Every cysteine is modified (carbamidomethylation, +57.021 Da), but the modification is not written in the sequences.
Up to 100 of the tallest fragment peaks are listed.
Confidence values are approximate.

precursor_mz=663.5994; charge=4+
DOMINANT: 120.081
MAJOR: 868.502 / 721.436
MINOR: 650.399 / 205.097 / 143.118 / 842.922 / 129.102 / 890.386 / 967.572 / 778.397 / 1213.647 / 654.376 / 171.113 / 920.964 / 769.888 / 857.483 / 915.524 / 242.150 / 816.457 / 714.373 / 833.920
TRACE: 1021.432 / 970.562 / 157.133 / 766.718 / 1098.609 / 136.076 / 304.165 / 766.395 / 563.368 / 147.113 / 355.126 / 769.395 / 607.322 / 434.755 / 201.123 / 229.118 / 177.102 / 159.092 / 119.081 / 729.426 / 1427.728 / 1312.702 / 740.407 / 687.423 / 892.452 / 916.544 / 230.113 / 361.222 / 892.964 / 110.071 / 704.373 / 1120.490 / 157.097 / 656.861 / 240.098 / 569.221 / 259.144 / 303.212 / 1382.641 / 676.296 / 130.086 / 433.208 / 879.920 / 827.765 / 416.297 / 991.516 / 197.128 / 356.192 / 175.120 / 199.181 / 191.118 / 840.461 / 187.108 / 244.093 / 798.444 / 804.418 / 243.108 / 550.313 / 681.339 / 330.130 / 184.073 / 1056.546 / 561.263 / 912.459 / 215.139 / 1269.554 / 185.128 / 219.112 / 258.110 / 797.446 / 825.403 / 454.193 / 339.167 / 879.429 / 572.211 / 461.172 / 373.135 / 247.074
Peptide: GLALWEAYREFESAIVEAARLEK
Confidence: possible, 45%
Lower-ranked matches: GLAIWEAYREFESAIVEAARLEK, possible, 45%
Leucine and isoleucine cannot be told apart here.
Neutral mass: 2650.368 Da
Ions assigned, taking the likeliest candidate:
| m/z | ion |
|---|---|
| 147.113 | y1 |
| 687.423 | y6 |
| 816.457 | y7 |
| 915.524 | y8 |
| 991.516 | y17 2+ |
| 704.373 | y18 3+ |
| 766.395 | y19 3+ |
| 827.765 | y21 3+ |
| 171.113 | b2 |
| 242.150 | b3 |
| 129.102 | y1-H2O |
| 130.086 | y1-NH3 |
| 798.444 | y7-H2O |
| 143.118 | a2 |
| 120.081 | Imm-F |
| 136.076 | Imm-Y |
| 159.092 | Imm-W |
Apparently also in the isolation window: FGVEQDVDMVFASFIRK/3 at m/z 663.34, with b2 205.097, y2 303.212, b3 304.165, y3 416.297, b4 433.208, b5 561.263, y4 563.368, y5 650.399, b6 676.296, y6 721.436, y7 868.502, b8 890.386, y8 967.572, b9 1021.432, y9 1098.609, b10 1120.490, y10 1213.647, y11 1312.702, y12 1427.728

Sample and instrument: The study's record names Homo sapiens and Mus musculus. Recorded for this sample: strain: C57BL/6; material: cerebellum; genotype: Sacs knockout; extract: whole tissue lysate (8 M urea); method: Orbitrap Exploris 480. Enzyme used for proteolysis: trypsin. Fragmentation mode: HCD.